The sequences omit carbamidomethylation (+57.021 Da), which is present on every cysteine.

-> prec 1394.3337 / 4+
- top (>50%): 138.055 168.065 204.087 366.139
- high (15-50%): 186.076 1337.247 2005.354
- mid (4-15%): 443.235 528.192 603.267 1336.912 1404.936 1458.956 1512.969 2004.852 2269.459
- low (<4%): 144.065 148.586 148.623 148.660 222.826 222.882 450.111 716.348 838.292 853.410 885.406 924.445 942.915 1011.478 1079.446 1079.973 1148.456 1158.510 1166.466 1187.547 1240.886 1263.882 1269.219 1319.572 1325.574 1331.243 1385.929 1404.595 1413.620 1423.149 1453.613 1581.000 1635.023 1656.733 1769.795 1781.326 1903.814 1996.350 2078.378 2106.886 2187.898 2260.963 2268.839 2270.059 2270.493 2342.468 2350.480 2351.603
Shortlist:
- CECPPGHQLSPNISACIDINECELSAHLCPNGR carrying about 1769 Da of N-glycan of unsettled composition (probable)
Observed mass: 5573.306 Da
Peak assignments: 443.235 = y4 | 603.267 = y5 | 716.348 = y6 | 853.410 = y7 | 924.445 = y8 | 1011.478 = y9 | 1413.620 = y12 | 1656.733 = y14 | 1769.795 = y15 | 885.406 = y15²⁺ | 942.915 = y16²⁺ | 1158.510 = y20²⁺ | 450.111 = b3 | 838.292 = b7 | 1079.446 = b9 | 1166.466 = b10 | 1148.456 = b10-H2O | 1903.814 = b17-H2O | 138.055 = HexNAc fragment | 144.065 = HexNAc fragment | 168.065 = HexNAc-2H2O | 186.076 = HexNAc-H2O | 204.087 = HexNAc | 366.139 = HexHexNAc | 528.192 = Hex2HexNAc | 1269.219 = Y0³⁺ | 1336.912 = Y1³⁺ | 1404.595 = Y2³⁺ | 2004.852 = Y1²⁺ | 1337.247 = Y1³⁺ iso1 | 2005.354 = Y1²⁺ iso1

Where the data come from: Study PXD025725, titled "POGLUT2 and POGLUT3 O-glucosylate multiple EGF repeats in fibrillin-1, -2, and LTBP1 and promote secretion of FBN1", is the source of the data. Sample origin: Homo sapiens. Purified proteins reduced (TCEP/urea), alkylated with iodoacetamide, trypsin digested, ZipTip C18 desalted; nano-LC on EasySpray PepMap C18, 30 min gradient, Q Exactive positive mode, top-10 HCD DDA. Recorded for this sample: strain: primary dermal fibroblasts; material: FBN1 immunoprecipitated from conditioned medium; protein: endogenous full-length FBN1. The digestion used trypsin. Peptides were fragmented with HCD and the spectra were recorded on Q Exactive.